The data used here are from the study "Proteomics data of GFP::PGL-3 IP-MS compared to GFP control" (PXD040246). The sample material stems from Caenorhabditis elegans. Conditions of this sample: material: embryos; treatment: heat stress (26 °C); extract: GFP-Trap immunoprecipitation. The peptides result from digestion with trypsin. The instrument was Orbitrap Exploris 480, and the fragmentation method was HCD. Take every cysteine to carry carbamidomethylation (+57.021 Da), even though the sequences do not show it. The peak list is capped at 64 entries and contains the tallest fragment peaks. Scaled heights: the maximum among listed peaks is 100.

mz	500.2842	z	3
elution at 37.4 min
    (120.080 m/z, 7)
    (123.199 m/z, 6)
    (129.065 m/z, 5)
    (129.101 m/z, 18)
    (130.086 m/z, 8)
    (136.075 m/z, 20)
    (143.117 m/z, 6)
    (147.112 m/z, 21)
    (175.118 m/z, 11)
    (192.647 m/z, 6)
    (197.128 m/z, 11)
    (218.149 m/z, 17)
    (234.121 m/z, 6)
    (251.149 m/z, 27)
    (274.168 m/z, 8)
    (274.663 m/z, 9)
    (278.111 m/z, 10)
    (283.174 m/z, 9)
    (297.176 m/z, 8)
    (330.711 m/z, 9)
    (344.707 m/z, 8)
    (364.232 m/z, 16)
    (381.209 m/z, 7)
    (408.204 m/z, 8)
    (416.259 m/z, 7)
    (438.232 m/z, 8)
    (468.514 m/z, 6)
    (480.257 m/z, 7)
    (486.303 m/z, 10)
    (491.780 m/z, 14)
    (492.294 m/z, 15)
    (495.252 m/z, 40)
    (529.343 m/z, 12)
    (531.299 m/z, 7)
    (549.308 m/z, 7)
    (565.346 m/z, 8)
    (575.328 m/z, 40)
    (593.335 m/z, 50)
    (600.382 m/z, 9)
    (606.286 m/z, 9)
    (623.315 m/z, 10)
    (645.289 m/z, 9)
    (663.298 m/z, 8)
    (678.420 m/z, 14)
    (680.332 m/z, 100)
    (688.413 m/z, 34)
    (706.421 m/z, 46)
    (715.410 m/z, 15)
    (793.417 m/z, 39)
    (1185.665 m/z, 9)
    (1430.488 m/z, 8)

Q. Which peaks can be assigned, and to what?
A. 147.11 (y1 +K); 218.15 (y2 +A); 381.21 (y3 +Y); 438.23 (y4 +G); 495.25 (y5 +G); 623.32 (y6 +Q); 680.33 (y7 +G); 793.42 (y8 +I); 251.15 (b2 +LH); 364.23 (b3 +I); 492.29 (b4 +Q); 593.34 (b5 +T); 297.18 (b5^2); 706.42 (b6 +L); 531.30 (b10^2); 129.10 (y1-H2O); 130.09 (y1-NH3); 606.29 (y6-NH3); 663.30 (y7-NH3); 575.33 (b5-H2O); 688.41 (b6-H2O); 344.71 (b6-H2O^2); 565.35 (a5); 278.11 (GGY internal); 480.26 (HIQT internal); 136.08 (imm(Y))

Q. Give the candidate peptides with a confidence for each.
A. LHIQTLIGQGGYAK (99%)

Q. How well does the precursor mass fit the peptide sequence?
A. The calculated m/z comes out at 500.2841, for an error of +0.3 ppm.

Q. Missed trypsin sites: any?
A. Zero.

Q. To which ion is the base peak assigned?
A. For m/z 680.332, the assignment is y7: the last 7 residues (GQGGYAK), charge 1+.

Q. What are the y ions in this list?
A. y1, y2, y3, y4, y5, y6, y7 and y8.